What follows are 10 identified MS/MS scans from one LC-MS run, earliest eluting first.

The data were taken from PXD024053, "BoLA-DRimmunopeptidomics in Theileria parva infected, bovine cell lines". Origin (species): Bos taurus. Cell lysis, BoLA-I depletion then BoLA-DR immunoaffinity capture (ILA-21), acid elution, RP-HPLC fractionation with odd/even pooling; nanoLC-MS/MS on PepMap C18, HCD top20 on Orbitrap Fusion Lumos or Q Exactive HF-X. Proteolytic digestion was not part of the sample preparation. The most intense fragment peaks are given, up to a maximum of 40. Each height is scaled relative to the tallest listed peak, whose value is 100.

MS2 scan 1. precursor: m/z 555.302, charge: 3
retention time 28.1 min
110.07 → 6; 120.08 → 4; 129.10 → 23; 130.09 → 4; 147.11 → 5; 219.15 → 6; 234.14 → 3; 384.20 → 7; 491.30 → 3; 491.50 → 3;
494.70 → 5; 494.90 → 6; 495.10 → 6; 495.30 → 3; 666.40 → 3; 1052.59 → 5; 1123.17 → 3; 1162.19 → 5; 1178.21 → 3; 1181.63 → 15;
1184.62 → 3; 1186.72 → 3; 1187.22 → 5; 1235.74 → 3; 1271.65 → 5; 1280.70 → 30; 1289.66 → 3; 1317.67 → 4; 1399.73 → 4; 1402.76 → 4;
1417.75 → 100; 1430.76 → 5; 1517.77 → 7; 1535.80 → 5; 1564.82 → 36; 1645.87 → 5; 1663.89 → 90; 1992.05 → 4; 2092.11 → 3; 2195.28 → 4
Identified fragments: 147.11 = y1+; 234.14 = y2+; 1052.59 = y9+; 1181.63 = y10+; 1280.70 = y11+; 1417.75 = y12+; 1564.82 = y13+; 384.20 = b3+; 1317.67 = b11+; 1430.76 = b12+; 129.10 = y1-H2O+; 130.09 = y1-NH3+; 219.15 = a2+; 1402.76 = a12+; 1663.89 = precursor+; 110.07 = Imm-H; 120.08 = Imm-F
First choice: VFHVEKNGRYSISK (0.99)
Molecular formula: C75H118N22O21 | Monoisotopic mass: 1662.8842 Da | Source protein: CD44 antigen (CD44, Q29423) | Observed mass: 1662.884 Da

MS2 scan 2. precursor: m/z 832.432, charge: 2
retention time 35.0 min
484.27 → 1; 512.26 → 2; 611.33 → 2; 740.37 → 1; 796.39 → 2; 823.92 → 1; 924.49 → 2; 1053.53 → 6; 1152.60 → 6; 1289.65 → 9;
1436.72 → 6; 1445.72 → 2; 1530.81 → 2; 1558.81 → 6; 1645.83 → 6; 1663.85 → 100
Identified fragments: 796.39 = y7+; 924.49 = y8+; 1053.53 = y9+; 1152.60 = y10+; 1289.65 = y11+; 1436.72 = y12+; 512.26 = b5+; 611.33 = b6+; 740.37 = b7+; 1445.72 = b13+; 1558.81 = b14+; 484.27 = a5+; 1530.81 = a14+; 823.92 = precursor-NH3++; 1663.85 = precursor+
First choice: AGVFHVEKNGRYSIS (0.99)
Molecular formula: C74H114N22O22 | Monoisotopic mass: 1662.8478 Da | Source protein: CD44 antigen (CD44, Q29423) | Observed mass: 1662.849 Da

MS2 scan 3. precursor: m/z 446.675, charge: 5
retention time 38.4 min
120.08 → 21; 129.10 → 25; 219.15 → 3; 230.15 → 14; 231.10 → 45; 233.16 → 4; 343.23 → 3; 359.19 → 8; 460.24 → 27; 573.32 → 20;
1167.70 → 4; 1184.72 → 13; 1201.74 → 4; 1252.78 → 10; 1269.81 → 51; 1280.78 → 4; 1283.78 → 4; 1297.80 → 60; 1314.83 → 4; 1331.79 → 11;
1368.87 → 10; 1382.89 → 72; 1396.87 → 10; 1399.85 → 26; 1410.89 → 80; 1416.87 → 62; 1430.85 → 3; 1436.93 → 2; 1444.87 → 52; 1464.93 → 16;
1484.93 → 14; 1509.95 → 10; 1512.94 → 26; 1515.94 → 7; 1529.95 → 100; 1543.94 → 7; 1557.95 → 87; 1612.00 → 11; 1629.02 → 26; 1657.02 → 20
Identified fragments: 231.10 = y2+; 359.19 = y3+; 460.24 = y4+; 573.32 = y5+; 1184.72 = b10+; 1297.80 = b11+; 1410.89 = b12+; 1557.95 = b13+; 1657.02 = b14+; 1167.70 = b10-NH3+; 1280.78 = b11-NH3+; 1269.81 = a11+; 1382.89 = a12+; 1529.95 = a13+; 1629.02 = a14+; 343.23 = ITK internal; 120.08 = Imm-F
First choice: TRVTIRKSKNILFVITKPD (0.90)
Molecular formula: C101H177N29O27 | Monoisotopic mass: 2228.3369 Da | Source protein: Nascent polypeptide-associated complex subunit alpha (NACA, Q5E9A1) | Observed mass: 2228.339 Da

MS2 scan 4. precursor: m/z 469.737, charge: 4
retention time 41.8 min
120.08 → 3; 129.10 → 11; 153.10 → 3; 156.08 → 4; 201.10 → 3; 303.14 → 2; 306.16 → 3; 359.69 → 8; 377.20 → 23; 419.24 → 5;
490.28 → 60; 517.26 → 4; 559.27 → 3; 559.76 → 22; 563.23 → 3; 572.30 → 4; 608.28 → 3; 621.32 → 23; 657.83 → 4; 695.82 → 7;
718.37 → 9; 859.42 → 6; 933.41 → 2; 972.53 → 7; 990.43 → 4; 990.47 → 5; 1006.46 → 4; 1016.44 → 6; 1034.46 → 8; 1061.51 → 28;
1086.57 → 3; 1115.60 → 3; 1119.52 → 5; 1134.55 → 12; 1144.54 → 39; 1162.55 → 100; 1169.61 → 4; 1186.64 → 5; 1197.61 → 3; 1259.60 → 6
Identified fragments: 156.08 = y1+; 303.14 = y2+; 563.23 = y4+; 972.53 = b8+; 1086.57 = b9+; 572.30 = b10++; 1197.61 = b11-NH3+; 120.08 = Imm-F
First choice: RRIFVGQDNGAVMEFH (0.90)
Molecular formula: C82H126N26O23S | Monoisotopic mass: 1874.9210 Da | Source protein: WD repeat and FYVE domain-containing protein 1 (WDFY1, Q2KIY3) | Observed mass: 1874.919 Da
Likely also present: KPMSQMRMATPMLMRA (4+, m/z 470.74): 377.20 = y3+; 490.28 = y4+; 621.32 = y5+; 718.37 = y6+; 859.42 = b7+; 990.47 = b8+; 1061.51 = b9+; 1162.55 = b10+; 1259.60 = b11+

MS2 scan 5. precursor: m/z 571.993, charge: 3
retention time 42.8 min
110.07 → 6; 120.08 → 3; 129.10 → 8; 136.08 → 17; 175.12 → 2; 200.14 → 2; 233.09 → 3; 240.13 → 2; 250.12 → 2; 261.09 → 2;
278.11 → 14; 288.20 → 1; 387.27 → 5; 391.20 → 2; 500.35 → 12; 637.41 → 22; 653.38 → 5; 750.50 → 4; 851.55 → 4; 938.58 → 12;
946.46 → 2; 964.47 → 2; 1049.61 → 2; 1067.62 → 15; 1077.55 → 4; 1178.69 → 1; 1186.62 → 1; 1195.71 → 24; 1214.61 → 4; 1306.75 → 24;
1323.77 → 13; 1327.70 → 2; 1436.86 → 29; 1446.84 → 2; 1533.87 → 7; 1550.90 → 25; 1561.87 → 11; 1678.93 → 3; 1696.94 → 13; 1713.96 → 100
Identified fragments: 175.12 = y1+; 288.20 = y2+; 387.27 = y3+; 500.35 = y4+; 637.41 = y5+; 750.50 = y6+; 851.55 = y7+; 938.58 = y8+; 1067.62 = y9+; 1195.71 = y10+; 1323.77 = y11+; 1436.86 = y12+; 1550.90 = y13+; 278.11 = b2+; 391.20 = b3+; 964.47 = b8+; 1077.55 = b9+; 1214.61 = b10+; 1327.70 = b11+; 1049.61 = y9-H2O+; 1178.69 = y10-NH3+; 1306.75 = y11-NH3+; 653.38 = y11-H2O++; 1533.87 = y13-NH3+; 261.09 = b2-NH3+; 946.46 = b8-H2O+; 250.12 = a2+; 1186.62 = a10+; 1713.96 = precursor+; 110.07 = Imm-H; 136.08 = Imm-Y
First choice: YNIQKESTLHLVLR (0.99)
Molecular formula: C77H128N22O22 | Monoisotopic mass: 1712.9574 Da | Observed mass: 1712.957 Da

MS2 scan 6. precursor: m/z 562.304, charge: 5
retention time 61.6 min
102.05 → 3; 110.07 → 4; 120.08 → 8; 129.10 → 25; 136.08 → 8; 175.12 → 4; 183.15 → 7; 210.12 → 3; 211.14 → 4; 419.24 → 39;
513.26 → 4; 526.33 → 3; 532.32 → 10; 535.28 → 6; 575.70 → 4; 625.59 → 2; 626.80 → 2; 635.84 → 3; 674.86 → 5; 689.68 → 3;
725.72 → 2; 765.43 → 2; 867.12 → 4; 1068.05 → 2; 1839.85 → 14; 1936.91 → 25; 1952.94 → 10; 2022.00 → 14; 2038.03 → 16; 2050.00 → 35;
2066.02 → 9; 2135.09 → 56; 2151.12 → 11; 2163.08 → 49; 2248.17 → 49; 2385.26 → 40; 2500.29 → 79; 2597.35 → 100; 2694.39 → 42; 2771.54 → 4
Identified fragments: 175.12 = y1+; 419.24 = y3+; 210.12 = y3++; 532.32 = y4+; 2385.26 = y19+; 2500.29 = y20+; 2597.35 = y21+; 2694.39 = y22+; 211.14 = b2+; 2050.00 = b17+; 2163.08 = b18+; 183.15 = a2+; 2022.00 = a17+; 2135.09 = a18+; 102.05 = Imm-E; 120.08 = Imm-F; 136.08 = Imm-Y
First choice: IPPDGEFELMRYRTTKDIILPFR (0.90)
Molecular formula: C129H203N33O35S | Monoisotopic mass: 2806.4840 Da | Source protein: AP-2 complex subunit mu (AP2M1, Q3ZC13) | Observed mass: 2806.484 Da

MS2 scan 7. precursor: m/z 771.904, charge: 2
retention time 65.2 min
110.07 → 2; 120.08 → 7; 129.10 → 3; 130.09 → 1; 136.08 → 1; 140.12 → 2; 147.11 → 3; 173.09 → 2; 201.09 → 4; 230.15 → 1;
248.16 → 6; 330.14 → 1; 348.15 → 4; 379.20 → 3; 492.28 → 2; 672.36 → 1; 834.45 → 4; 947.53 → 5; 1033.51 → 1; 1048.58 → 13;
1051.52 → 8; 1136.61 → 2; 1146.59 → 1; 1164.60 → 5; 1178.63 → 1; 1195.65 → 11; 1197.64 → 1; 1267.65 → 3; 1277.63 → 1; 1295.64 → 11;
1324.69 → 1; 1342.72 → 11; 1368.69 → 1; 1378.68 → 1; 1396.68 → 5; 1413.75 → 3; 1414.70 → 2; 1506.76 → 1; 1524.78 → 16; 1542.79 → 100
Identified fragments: 147.11 = y1+; 248.16 = y2+; 379.20 = y3+; 492.28 = y4+; 834.45 = y7+; 947.53 = y8+; 1048.58 = y9+; 1195.65 = y10+; 1342.72 = y11+; 1413.75 = y12+; 201.09 = b2+; 348.15 = b3+; 1051.52 = b9+; 1164.60 = b10+; 1295.64 = b11+; 1396.68 = b12+; 129.10 = y1-H2O+; 130.09 = y1-NH3+; 230.15 = y2-H2O+; 330.14 = b3-H2O+; 1033.51 = b9-H2O+; 1146.59 = b10-H2O+; 1277.63 = b11-H2O+; 1378.68 = b12-H2O+; 173.09 = a2+; 1136.61 = a10+; 1267.65 = a11+; 1368.69 = a12+; 1542.79 = precursor+; 120.08 = Imm-F
First choice: EAFFTLARDIMTK (0.99)
Molecular formula: C70H111N17O20S | Monoisotopic mass: 1541.7912 Da | Source protein: Ras-related protein Rab-8B (RAB8B, Q2HJI8) | Observed mass: 1541.793 Da

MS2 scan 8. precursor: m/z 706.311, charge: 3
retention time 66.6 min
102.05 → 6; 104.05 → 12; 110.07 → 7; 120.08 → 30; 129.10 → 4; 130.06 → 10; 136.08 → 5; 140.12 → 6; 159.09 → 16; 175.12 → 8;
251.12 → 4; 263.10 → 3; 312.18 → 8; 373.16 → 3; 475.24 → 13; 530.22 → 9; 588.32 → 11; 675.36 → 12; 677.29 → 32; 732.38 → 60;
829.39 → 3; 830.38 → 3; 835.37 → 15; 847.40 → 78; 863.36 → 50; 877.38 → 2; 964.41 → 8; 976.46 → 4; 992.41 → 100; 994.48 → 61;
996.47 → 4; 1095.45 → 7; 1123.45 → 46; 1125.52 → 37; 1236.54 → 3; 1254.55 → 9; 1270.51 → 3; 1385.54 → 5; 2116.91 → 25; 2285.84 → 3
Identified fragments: 175.12 = y1+; 312.18 = y2+; 475.24 = y3+; 588.32 = y4+; 675.36 = y5+; 732.38 = y6+; 847.40 = y7+; 994.48 = y8+; 1125.52 = y9+; 1254.55 = y10+; 530.22 = b4+; 677.29 = b5+; 863.36 = b6+; 992.41 = b7+; 1123.45 = b8+; 1270.51 = b9+; 1385.54 = b10+; 829.39 = y7-H2O+; 830.38 = y7-NH3+; 976.46 = y8-H2O+; 1236.54 = y10-H2O+; 835.37 = a6+; 964.41 = a7+; 1095.45 = a8+; 2116.91 = precursor+; 263.10 = FD internal; 102.05 = Imm-E; 104.05 = Imm-M; 110.07 = Imm-H; 120.08 = Imm-F; 136.08 = Imm-Y; 159.09 = Imm-W
First choice: DREEFWEMFDGSLYHR (0.99)
Molecular formula: C95H129N25O29S | Monoisotopic mass: 2115.9109 Da | Source protein: Delta(24)-sterol reductase (DHCR24, A0A3Q1M7E0) | Observed mass: 2115.911 Da

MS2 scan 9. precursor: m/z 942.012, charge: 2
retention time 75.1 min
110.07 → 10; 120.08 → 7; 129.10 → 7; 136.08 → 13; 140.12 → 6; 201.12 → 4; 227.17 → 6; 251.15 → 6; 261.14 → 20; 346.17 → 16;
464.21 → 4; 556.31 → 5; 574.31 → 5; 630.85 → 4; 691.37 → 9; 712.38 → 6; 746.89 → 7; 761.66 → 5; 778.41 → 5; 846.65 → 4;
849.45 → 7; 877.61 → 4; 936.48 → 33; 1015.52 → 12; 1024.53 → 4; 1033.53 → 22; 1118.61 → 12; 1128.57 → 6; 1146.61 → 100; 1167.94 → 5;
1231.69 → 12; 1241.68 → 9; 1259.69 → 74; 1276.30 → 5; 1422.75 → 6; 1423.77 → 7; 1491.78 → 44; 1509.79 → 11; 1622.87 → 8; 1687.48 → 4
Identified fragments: 261.14 = y2+; 464.21 = b4+; 691.37 = b6+; 778.41 = b7+; 849.45 = b8+; 936.48 = b9+; 1033.53 = b10+; 1146.61 = b11+; 1259.69 = b12+; 1422.75 = b13+; 1509.79 = b14+; 1622.87 = b15+; 1015.52 = b10-H2O+; 1241.68 = b12-H2O+; 1491.78 = b14-H2O+; 746.89 = b14-NH3++; 1118.61 = a11+; 1231.69 = a12+; 201.12 = SL internal; 227.17 = LL internal; 120.08 = Imm-F; 136.08 = Imm-Y
First choice: TTNFKVSASPLLYSLIE (0.99)
Molecular formula: C87H139N19O27 | Monoisotopic mass: 1882.0088 Da | Source protein: Transferrin receptor protein 1 (TFRC, A0AAA9U1C1) | Observed mass: 1882.009 Da

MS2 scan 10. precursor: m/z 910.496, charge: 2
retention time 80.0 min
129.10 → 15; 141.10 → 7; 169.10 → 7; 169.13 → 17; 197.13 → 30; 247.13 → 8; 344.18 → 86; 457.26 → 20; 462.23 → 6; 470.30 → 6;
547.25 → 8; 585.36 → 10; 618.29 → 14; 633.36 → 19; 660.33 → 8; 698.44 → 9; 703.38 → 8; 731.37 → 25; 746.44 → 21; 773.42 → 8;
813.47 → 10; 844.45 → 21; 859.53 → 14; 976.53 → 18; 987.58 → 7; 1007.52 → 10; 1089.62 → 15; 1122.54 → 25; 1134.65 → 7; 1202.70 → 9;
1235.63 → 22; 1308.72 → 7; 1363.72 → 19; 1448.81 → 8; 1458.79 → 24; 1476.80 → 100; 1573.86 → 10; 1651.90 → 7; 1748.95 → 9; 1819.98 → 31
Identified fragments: 247.13 = y2+; 344.18 = y3+; 457.26 = y4+; 585.36 = y5+; 698.44 = y6+; 813.47 = y7+; 976.53 = y8+; 1089.62 = y9+; 1202.70 = y10+; 1651.90 = y14+; 1748.95 = y15+; 169.10 = b2+; 618.29 = b6+; 731.37 = b7+; 844.45 = b8+; 1007.52 = b9+; 1122.54 = b10+; 1235.63 = b11+; 1363.72 = b12+; 1476.80 = b13+; 1573.86 = b14+; 1458.79 = b13-H2O+; 141.10 = a2+; 703.38 = a7+; 1448.81 = a13+; 1819.98 = precursor+; 169.13 = PV-CO internal; 197.13 = PV internal; 470.30 = DLKL internal; 547.25 = PSSFQ internal; 660.33 = PSSFQL internal
First choice: APSSFQLLYDLKLPVE (0.99)
Molecular formula: C86H134N18O25 | Monoisotopic mass: 1818.9768 Da | Source protein: C-1-tetrahydrofolate synthase, cytoplasmic (MTHFD1, A4FUD0) | Observed mass: 1818.977 Da